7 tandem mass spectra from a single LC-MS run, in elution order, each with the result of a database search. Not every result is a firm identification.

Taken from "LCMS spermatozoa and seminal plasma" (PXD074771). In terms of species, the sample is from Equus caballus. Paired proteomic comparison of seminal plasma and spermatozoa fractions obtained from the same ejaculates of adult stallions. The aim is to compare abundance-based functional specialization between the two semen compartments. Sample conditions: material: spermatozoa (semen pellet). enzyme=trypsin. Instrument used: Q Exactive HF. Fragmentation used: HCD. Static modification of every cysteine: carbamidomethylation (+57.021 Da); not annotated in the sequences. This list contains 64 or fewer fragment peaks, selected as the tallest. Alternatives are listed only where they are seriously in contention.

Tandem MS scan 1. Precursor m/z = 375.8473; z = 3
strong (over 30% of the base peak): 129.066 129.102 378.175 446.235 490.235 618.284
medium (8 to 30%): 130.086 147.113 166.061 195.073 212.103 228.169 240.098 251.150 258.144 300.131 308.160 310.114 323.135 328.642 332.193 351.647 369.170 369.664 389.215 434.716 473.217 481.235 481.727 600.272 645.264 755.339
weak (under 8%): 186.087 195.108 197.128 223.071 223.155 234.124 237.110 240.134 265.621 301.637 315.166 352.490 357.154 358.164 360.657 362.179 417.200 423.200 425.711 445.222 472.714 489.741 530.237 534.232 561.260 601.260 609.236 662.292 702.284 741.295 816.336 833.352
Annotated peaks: 147.113 [y(1)], 332.193 [y(3)], 389.215 [y(4)], 195.108 [y(4)++], 446.235 [y(5)], 561.260 [y(6)], 618.284 [y(7)], 755.339 [y(8)], 378.175 [y(8)++], 434.716 [y(9)++], 129.102 [y(1)-H2O], 130.086 [y(1)-NH3], 258.144 [y(2)-NH3], 315.166 [y(3)-NH3], 600.272 [y(7)-H2O], 601.260 [y(7)-NH3], 369.664 [y(8)-NH3++], 425.711 [y(9)-H2O++], 489.741 [y(10)-H2O++], 240.098 [b(2)-H2O], 490.235 [b(4)-H2O], 662.292 [b(6)-H2O], 833.352 [b(9)-H2O], 186.087 [internal GQ], 223.155 [internal IH-CO], 251.150 [internal IH], 300.131 [internal GGGQ], 310.114 [internal HGD], 423.200 [internal IHGD]
Match: EQIHGDGGGQK
Assignment confidence: 0.99
Explained intensity: 63% | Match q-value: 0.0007

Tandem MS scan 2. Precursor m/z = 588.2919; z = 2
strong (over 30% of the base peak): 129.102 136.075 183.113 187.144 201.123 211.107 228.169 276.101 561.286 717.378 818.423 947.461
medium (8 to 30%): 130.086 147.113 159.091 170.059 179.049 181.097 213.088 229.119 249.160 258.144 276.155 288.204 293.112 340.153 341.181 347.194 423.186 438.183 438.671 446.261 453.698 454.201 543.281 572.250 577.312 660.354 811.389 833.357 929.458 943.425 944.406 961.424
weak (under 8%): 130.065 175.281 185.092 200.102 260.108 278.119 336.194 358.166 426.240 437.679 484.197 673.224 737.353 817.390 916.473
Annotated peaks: 147.113 [y(1)], 276.155 [y(2)], 347.194 [y(3)], 446.261 [y(4)], 561.286 [y(5)], 660.354 [y(6)], 717.378 [y(7)], 818.423 [y(8)], 947.461 [y(9)], 229.119 [b(2)], 358.166 [b(3)], 129.102 [y(1)-H2O], 130.086 [y(1)-NH3], 258.144 [y(2)-H2O], 543.281 [y(5)-H2O], 929.458 [y(9)-H2O], 211.107 [b(2)-H2O], 340.153 [b(3)-H2O], 811.389 [b(8)-H2O], 201.123 [a(2)]
Match: EVETGVDVAEK
Assignment confidence: 0.99
Explained intensity: 50% | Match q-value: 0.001

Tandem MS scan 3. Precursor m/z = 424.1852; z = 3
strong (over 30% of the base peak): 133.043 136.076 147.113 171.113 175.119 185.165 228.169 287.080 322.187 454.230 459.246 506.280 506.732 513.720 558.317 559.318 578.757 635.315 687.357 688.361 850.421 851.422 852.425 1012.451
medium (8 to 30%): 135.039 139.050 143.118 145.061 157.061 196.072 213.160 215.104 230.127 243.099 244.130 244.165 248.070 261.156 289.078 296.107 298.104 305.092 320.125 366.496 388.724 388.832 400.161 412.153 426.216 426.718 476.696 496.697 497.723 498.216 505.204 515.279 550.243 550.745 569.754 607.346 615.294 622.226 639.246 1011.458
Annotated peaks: 175.119 [y(1)], 852.425 [y(7)], 426.718 [y(7)++], 1012.451 [y(8)], 506.732 [y(8)++], 550.243 [y(9)++], 578.757 [y(10)++], 497.723 [y(8)-H2O++], 498.216 [y(8)-NH3++], 569.754 [y(10)-H2O++], 133.043 [C(cam) immonium], 550.745 [y(9)++ M+1]
Match: NGSCSIPQDLR with an aluminium ion in place of three protons (+23.958 Da) (unlocalised)
Assignment confidence: 0.90

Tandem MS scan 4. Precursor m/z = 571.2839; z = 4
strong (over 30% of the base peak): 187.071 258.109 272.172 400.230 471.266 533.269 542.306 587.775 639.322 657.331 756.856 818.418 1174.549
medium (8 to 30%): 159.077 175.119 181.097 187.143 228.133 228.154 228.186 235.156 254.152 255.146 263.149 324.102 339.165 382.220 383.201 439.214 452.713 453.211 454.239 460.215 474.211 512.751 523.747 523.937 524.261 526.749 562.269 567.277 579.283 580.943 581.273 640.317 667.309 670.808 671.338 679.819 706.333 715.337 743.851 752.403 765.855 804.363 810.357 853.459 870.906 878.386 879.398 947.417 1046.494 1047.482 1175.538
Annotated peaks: 175.119 [y(1)], 272.172 [y(2)], 400.230 [y(3)], 471.266 [y(4)], 542.306 [y(5)], 639.322 [y(6)], 752.403 [y(7)], 853.459 [y(8)], 187.071 [b(2)], 258.109 [b(3)], 579.283 [b(6)], 810.357 [b(8)], 947.417 [b(9)], 474.211 [b(9)++], 1046.494 [b(10)], 523.747 [b(10)++], 1174.549 [b(11)], 587.775 [b(11)++], 679.819 [b(13)++], 715.337 [b(14)++], 765.855 [b(15)++], 870.906 [b(17)++], 580.943 [b(17)+++], 255.146 [y(2)-NH3], 382.220 [y(3)-H2O], 383.201 [y(3)-NH3], 454.239 [y(4)-NH3], 670.808 [b(13)-H2O++], 706.333 [b(14)-H2O++], 756.856 [b(15)-H2O++], 159.077 [a(2)], 228.133 [internal VQ], 567.277 [internal PSATLD(-18.01)], 581.273 [b(17)+++ M+1]
Match: DAALHAACHVQPSATLD(-18.01)AAQPR
Assignment confidence: 0.40
Alternative assignments: DAALHAACHVQPSAT(-18.01)LDAAQPR (0.35); DAALHAACHVQPS(-18.01)ATLDAAQPR (0.05); something else (0.20)

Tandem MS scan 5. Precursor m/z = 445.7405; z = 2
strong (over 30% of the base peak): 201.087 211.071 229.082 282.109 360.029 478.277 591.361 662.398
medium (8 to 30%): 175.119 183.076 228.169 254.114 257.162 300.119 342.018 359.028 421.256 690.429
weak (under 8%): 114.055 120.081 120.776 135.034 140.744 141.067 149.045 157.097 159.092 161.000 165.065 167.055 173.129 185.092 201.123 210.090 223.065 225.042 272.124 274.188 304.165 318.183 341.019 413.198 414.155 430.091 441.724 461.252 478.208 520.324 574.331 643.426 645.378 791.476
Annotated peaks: 175.119 [y(1)], 274.188 [y(2)], 421.256 [y(3)], 478.277 [y(4)], 591.361 [y(5)], 662.398 [y(6)], 229.082 [b(2)], 300.119 [b(3)], 257.162 [y(2)-NH3], 461.252 [y(4)-NH3], 574.331 [y(5)-NH3], 645.378 [y(6)-NH3], 211.071 [b(2)-H2O], 282.109 [b(3)-H2O], 114.055 [a(1)], 201.087 [a(2)], 272.124 [a(3)], 304.165 [internal GFV], 318.183 [internal LGF], 120.081 [F immonium]
Match: (+26.02)-DSALGFVR
Assignment confidence: 0.85
Alternative assignments: something else (0.15)
Explained intensity: 72% | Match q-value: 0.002

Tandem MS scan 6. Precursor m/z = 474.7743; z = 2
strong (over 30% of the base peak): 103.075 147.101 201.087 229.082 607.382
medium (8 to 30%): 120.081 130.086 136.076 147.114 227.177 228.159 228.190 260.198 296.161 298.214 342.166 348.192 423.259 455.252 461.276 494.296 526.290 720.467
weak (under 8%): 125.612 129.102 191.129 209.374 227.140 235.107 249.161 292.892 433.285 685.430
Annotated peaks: 147.114 [y(1)], 260.198 [y(2)], 423.259 [y(3)], 494.296 [y(4)], 607.382 [y(5)], 720.467 [y(6)], 229.082 [b(2)], 342.166 [b(3)], 455.252 [b(4)], 526.290 [b(5)], 129.102 [y(1)-H2O], 130.086 [y(1)-NH3], 201.087 [a(2)], 227.177 [internal IL], 235.107 [internal AY], 298.214 [internal ILA], 348.192 [internal LAY], 461.276 [internal ILAY], 136.076 [Y immonium]
Match: (+26.02)-SDILAYLK
Assignment confidence: 0.85
Alternative assignments: something else (0.15)
Explained intensity: 71% | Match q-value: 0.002

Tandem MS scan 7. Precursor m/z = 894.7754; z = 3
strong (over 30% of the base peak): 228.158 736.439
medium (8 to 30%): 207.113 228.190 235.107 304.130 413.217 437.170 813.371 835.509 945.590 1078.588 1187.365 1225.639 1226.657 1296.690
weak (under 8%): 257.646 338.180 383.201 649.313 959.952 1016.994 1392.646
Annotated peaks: 413.217 [y(3)], 207.113 [y(3)++], 736.439 [y(6)], 835.509 [y(7)], 1078.588 [y(9)], 1225.639 [y(10)], 1296.690 [y(11)], 1016.994 [y(18)++], 235.107 [b(2)], 437.170 [b(4)], 649.313 [b(6)], 304.130 [b(3)-H2O]
Match: FSSDLVDFASTSQAFNEVPLLHEK as its M+1 isotope
Assignment confidence: 0.90
Explained intensity: 46% | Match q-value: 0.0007